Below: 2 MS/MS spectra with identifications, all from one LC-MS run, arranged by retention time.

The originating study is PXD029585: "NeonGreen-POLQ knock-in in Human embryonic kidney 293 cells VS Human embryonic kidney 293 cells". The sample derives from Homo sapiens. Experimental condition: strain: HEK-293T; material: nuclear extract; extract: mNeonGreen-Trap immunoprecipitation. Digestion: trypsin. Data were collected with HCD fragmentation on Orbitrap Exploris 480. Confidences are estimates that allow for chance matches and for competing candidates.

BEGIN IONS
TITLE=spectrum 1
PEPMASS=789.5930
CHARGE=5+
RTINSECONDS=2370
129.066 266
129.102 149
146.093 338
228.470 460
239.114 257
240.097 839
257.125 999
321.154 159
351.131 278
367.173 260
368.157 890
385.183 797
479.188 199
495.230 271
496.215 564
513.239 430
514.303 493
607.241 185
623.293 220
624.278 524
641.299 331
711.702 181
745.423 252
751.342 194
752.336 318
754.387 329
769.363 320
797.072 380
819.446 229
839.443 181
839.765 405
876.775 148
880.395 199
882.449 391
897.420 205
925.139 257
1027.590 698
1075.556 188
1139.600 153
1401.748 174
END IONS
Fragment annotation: 745.423 is y6, 1027.590 is y9 +PGK, 514.303 is y9^2, 1401.748 is y12 +TSW, 819.446 is y14^2 +HV, 1075.556 is y18^2, 1139.600 is y19^2 +Q, 257.125 is b2 +QQ, 385.183 is b3 +Q, 513.239 is b4 +Q, 641.299 is b5 +Q, 769.363 is b6 +Q, 897.420 is b7 +Q, 239.114 is b2-H2O, 240.097 is b2-NH3, 367.173 is b3-H2O, 368.157 is b3-NH3, 495.230 is b4-H2O, 496.215 is b4-NH3, 623.293 is b5-H2O, 624.278 is b5-NH3, 751.342 is b6-H2O, 752.336 is b6-NH3, 880.395 is b7-NH3
Sequence: QQQQQQQQQQQQQQQQQQHVTSWPGKQVETLR isolated at M+1
Probability: 90%
Not ruled out: none

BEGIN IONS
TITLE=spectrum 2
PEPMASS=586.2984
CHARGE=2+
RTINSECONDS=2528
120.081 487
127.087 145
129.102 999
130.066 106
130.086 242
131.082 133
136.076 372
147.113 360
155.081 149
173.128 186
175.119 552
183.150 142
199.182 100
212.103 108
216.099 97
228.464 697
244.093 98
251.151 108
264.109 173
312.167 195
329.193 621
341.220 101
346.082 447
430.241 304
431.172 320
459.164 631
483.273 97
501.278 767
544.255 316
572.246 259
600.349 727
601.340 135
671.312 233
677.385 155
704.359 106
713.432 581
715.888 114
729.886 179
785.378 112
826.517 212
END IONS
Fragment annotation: 175.119 is y1 +R, 329.193 is y3 +PG, 430.241 is y4 +T, 501.278 is y5 +A, 600.349 is y6 +V, 713.432 is y7 +L, 826.517 is y8 +L, 346.082 is b3 +GC(+47.98)H, 459.164 is b4 +L, 572.246 is b5 +L, 671.312 is b6 +V, 312.167 is y3-NH3, 483.273 is y5-H2O, 431.172 is a4, 544.255 is a5, 127.087 is PG-CO internal, 155.081 is PG internal, 251.151 is HL internal
Sequence: GC(+47.98)HLLVATPGR
Probability: 85%
Not ruled out: none of these (15%)